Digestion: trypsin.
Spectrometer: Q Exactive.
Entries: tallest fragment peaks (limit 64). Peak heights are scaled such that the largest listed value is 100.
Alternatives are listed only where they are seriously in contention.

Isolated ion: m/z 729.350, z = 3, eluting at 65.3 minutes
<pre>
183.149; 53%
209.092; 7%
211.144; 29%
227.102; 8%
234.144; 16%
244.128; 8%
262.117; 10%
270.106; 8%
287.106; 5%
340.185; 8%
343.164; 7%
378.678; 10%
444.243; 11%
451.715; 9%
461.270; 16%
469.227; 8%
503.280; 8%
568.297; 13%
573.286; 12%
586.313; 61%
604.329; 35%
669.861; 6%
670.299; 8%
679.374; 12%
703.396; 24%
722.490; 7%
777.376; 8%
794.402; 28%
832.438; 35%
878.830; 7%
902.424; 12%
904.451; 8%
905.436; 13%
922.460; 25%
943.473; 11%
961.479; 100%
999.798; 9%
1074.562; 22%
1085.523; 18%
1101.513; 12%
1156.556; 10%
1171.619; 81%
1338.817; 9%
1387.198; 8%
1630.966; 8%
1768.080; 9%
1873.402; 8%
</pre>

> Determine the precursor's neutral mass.
2185.028 Da, obtained as 3 × (m/z − 1.00728).

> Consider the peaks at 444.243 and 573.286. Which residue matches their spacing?
Here the gap is 129.043, a match for glutamate (E) with its residue mass of 129.043.

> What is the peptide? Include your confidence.
KDTVENSQQAYQDAFNISK 99%

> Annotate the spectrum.
- 234.144: y2
- 461.270: y4
- 679.374: y6
- 794.402: y7
- 922.460: y8
- 1085.523: y9
- 1156.556: y10
- 244.128: b2
- 444.243: b4
- 573.286: b5
- 902.424: b8
- 451.715: b8²⁺
- 1101.513: b10
- 777.376: y7-NH3
- 904.451: y8-H2O
- 905.436: y8-NH3
- 227.102: b2-NH3
- 670.299: b6-NH3
- 378.678: b7-H2O²⁺
Likely interfering peptide: GTEPIEEVTEQVK (2+), giving y4 503.280, y5 604.329, y6 703.396, y7 832.438, y8 961.479, y9 1074.562, y10 1171.619